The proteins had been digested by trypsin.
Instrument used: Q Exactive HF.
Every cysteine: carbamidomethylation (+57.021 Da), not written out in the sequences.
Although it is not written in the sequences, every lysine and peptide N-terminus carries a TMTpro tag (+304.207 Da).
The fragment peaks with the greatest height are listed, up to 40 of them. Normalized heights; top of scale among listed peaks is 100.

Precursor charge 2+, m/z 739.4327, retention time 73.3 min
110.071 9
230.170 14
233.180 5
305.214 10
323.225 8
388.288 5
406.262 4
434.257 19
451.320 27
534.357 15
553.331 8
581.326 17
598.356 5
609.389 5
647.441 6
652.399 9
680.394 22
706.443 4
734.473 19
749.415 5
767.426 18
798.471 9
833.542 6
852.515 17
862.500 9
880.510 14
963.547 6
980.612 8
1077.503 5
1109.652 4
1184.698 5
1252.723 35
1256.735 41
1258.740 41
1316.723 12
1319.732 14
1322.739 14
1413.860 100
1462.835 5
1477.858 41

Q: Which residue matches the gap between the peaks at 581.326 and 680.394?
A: The two peaks differ by 99.068; this matches valine (V), residue mass 99.068.

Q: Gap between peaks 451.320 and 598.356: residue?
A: With a residue mass of 147.035, methionine (M) with oxidation matches the gap of 147.036.

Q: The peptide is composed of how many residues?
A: 7 residues.

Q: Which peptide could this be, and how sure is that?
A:
1) EFVSIM(ox)K - 0.99

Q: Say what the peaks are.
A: 305.214 [tag ion]; 406.262 [a1+]; 434.257 [b1+]; 451.320 [y1+]; 534.357 [y2-CH4SO+]; 553.331 [a2+]; 581.326 [b2+]; 598.356 [y2+]; 647.441 [y3-CH4SO+]; 652.399 [a3+]; 680.394 [b3+]; 734.473 [y4-CH4SO+]; 749.415 [b4-H2O+]; 767.426 [b4+]; 798.471 [y4+]; 833.542 [y5-CH4SO+]; 852.515 [a5+]; 862.500 [b5-H2O+]; 880.510 [b5+]; 963.547 [b6-CH4SO+]; 980.612 [y6-CH4SO+]; 1477.858 [precursor+]